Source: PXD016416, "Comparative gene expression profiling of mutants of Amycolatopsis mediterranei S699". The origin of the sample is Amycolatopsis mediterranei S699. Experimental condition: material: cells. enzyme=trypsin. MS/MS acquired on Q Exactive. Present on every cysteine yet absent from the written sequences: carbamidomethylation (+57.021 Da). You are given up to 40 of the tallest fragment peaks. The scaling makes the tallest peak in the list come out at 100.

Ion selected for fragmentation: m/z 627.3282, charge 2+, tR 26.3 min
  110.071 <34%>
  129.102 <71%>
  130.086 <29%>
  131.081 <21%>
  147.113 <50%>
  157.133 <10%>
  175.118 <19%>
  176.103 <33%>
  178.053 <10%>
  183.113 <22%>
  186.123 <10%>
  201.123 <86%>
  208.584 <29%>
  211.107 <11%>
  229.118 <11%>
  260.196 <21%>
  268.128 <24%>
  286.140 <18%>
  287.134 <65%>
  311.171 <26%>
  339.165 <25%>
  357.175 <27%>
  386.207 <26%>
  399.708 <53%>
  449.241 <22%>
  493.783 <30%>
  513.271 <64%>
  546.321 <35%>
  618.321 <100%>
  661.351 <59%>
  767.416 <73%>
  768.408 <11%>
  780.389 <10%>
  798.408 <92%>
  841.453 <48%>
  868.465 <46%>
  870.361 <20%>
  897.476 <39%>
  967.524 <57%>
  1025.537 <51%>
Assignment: EVGAVHDAGGTLK
Probability: 99%
Other contenders: n/a
PTMs: none
Matched intensity: 66%
Cleavages seen: 8 of 12
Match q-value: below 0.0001
Protein: Beta-lactamase class B (RAM_26765, A0A9R0UAN3)
Species: Amycolatopsis mediterranei
Neutral mass: 1252.642 Da
Residues the ladder does not order: E1-V2, A8-T11
Interpreted peaks:
| m/z | ion |
|---|---|
| 110.071 | imm. H |
| 129.102 | y_1-H2O |
| 130.086 | y_1-NH3 |
| 147.113 | y_1 |
| 201.123 | a_2 |
| 211.107 | b_2-H2O |
| 229.118 | b_2 |
| 260.196 | y_2 |
| 268.128 | b_3-H2O |
| 286.140 | b_3 |
| 287.134 | int AGGT |
| 339.165 | b_4-H2O |
| 357.175 | b_4 |
| 399.708 | y_8(2+) |
| 449.241 | y_9(2+) |
| 513.271 | y_11(2+) |
| 546.321 | y_6 |
| 618.321 | precursor-H2O(2+) |
| 661.351 | y_7 |
| 798.408 | y_8 |
| 897.476 | y_9 |
| 1025.537 | y_11 |